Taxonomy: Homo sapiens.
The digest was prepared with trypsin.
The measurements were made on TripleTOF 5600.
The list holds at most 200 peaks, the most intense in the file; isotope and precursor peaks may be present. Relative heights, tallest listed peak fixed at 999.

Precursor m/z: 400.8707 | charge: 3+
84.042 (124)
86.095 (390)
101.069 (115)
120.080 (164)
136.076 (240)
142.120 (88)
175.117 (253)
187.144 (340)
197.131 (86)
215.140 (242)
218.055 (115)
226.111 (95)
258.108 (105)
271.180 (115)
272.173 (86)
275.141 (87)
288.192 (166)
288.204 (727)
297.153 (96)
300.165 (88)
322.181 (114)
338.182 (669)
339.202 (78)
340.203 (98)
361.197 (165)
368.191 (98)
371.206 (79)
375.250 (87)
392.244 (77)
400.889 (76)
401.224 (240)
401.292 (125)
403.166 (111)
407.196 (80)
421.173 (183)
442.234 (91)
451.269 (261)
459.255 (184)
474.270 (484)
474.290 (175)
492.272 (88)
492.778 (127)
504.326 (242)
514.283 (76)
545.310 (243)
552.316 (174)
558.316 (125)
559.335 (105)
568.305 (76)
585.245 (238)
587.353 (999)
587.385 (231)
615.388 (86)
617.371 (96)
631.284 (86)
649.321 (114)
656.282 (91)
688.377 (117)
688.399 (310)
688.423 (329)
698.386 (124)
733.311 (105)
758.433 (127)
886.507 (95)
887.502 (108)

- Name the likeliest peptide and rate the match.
  GC(+57.02)PGAAAAALWR
Estimated probability: 99%
Other possibilities: nothing close

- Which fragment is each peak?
  86.095 Imm-L/I; 175.117 y1; 218.055 b2; 300.165 y5-NH3²⁺; 361.197 y2; 371.206 y7-NH3²⁺; 474.290 y3; 492.272 y10²⁺; 545.310 y4; 585.245 b7; 656.282 b8; 758.433 y7; 886.507 y9

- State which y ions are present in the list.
  y1, y2, y3, y4, y7, y9 and y10.